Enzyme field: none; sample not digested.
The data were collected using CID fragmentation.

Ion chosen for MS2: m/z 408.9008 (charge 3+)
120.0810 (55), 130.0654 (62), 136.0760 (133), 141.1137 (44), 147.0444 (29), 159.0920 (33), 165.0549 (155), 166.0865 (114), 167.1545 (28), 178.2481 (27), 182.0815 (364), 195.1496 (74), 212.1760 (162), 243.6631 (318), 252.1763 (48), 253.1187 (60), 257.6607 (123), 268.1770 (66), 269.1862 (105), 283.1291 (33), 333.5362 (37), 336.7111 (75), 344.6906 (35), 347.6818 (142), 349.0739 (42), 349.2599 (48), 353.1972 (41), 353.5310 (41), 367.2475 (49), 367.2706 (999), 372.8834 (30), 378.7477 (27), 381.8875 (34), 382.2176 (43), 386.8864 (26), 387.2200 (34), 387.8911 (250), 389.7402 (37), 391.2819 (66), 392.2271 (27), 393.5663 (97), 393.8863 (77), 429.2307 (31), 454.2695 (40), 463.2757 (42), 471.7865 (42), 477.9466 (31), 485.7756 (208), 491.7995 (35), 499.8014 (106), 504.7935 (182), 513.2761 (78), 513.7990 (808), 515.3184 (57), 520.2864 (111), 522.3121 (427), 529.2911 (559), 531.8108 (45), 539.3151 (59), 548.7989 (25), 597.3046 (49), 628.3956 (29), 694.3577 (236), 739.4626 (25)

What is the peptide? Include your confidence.
  KRVFPKWTY (99%)

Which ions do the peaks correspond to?
120.0810 is Imm-F; 136.0760 is Imm-Y; 159.0920 is Imm-W; 182.0815 is y1+; 257.6607 is b4-NH3++; 268.1770 is b2-NH3+; 283.1291 is y2+; 347.6818 is y5++; 367.2475 is b3-NH3+; 378.7477 is b6++; 463.2757 is b7-NH3++; 471.7865 is b7++; 513.7990 is b8-NH3++; 522.3121 is b8++; 548.7989 is y8++; 597.3046 is y4+; 628.3956 is b5+; 694.3577 is y5+; 739.4626 is b6-NH3+